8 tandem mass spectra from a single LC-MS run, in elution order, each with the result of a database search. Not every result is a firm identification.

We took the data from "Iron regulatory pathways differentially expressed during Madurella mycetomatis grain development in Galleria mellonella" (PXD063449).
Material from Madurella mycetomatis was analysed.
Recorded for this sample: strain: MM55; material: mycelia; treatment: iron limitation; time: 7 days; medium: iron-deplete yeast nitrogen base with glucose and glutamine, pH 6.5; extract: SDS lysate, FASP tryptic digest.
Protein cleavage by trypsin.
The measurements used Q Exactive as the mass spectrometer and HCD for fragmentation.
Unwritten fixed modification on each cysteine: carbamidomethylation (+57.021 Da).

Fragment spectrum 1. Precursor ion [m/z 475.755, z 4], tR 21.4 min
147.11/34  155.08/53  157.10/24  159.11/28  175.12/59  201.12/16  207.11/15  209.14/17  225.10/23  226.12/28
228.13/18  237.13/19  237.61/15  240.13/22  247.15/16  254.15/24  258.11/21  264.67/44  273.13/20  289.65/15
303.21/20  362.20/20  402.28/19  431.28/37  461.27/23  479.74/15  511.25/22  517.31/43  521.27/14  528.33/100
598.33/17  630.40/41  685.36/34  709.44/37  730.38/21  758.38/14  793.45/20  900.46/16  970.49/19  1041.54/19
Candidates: no reliable match

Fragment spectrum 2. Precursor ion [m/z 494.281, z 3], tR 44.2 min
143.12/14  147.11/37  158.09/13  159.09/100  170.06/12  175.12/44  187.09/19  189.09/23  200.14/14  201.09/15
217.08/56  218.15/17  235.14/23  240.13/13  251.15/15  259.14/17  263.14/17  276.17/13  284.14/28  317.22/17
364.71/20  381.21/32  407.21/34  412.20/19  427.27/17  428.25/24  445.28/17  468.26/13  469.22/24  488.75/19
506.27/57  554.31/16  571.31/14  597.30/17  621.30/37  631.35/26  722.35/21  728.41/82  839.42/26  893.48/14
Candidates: unidentified
A peptide near this m/z would explain some peaks: KAEELWTDVMTR, charge 3, m/z 493.58; its peaks: y1 175.12, b2 200.14, y2 276.17, y3 407.21, y4 506.27, b5 571.31, y5 621.30, y6 722.35

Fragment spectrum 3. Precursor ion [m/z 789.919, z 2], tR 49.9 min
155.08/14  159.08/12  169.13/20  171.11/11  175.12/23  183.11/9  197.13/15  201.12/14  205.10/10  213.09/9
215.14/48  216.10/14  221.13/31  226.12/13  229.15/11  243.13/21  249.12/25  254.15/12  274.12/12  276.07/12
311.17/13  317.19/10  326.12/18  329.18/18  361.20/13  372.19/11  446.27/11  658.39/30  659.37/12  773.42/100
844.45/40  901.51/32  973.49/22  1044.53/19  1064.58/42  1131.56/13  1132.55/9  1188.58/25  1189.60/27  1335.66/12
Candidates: no peptide assigned

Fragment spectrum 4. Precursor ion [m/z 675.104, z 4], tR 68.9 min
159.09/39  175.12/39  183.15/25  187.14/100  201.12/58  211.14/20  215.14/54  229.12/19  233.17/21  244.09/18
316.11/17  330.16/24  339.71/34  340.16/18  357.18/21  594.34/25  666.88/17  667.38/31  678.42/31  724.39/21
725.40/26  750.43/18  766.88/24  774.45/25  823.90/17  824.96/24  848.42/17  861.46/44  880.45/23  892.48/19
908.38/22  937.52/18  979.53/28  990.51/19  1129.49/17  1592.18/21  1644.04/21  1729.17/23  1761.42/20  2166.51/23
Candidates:
1. TLDAYFPGGQTVDEALIIDIPHRR: likely
Peak identities:
y1: 175.12
a2: 187.14
b2: 215.14
internal DEA: 316.11
b3: 330.16
y5++: 339.71
y11++: 666.88
y5: 678.42
y12++: 724.39

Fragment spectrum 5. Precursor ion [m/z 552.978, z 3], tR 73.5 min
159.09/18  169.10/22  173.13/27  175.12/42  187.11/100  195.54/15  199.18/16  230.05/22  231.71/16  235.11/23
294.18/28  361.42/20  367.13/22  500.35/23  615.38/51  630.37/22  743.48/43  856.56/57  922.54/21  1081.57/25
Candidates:
1. DVEEGSALLKDLLVR: very likely
Molecular formula: C72H125N19O25
Backbone bonds with an ion: 5 of 14
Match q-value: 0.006
Peak identities:
y1: 175.12
a2: 187.11
y4: 500.35
y5: 615.38
y6: 743.48
y7: 856.56

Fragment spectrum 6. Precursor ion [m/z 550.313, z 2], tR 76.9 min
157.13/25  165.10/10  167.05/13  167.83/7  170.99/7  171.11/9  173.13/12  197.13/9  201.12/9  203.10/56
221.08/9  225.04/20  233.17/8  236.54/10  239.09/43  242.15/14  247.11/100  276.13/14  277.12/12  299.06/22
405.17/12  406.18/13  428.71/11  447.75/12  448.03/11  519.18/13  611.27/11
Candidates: no reliable match

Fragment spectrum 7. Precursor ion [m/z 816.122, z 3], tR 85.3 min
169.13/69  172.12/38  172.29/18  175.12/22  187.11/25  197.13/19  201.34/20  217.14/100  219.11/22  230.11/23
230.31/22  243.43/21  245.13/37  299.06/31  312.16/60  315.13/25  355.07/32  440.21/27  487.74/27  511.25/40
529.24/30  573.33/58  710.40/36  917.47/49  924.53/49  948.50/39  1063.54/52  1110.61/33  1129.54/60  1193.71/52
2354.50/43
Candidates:
1. MLAGTPVDQAIGVVAVTLHGAQGLK: toss-up
Peak identities:
a2: 217.14
internal AGT: 230.11
b2: 245.13
internal PVD: 312.16
internal DQA: 315.13
internal PVDQ: 440.21
internal PVDQA: 511.25
y6: 573.33
y7: 710.40
y9: 924.53
y12: 1193.71

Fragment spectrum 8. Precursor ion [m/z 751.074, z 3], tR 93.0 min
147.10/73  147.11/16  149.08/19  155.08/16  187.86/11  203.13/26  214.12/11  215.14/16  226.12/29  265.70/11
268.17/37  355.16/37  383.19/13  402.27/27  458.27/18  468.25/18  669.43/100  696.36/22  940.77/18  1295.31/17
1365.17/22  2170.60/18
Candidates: no reliable match